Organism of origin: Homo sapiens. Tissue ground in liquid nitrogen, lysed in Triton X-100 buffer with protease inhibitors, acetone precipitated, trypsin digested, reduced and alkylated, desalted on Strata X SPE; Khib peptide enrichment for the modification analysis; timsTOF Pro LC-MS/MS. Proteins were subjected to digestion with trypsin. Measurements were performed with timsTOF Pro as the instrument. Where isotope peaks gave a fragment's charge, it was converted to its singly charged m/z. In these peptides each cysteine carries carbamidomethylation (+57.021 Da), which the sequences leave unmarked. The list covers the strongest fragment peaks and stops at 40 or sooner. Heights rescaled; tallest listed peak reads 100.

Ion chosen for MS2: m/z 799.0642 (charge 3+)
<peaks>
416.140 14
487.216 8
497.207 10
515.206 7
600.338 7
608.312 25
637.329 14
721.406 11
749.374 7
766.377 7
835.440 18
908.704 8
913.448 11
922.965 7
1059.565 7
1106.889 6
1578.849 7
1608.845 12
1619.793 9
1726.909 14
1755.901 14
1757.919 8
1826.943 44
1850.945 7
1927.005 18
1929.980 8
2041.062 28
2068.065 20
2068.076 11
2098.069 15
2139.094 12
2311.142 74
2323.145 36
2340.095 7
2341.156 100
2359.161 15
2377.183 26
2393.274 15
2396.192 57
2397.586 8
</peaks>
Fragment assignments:
b5 416.140
a6 487.216
b6-H2O 497.207
b6 515.206
y11(2+) 637.329
y7 835.440
Candidates:
1) DGAGDVAFVK(hex)HSTIFENLANK: unlikely
Observed mass: 2394.171 Da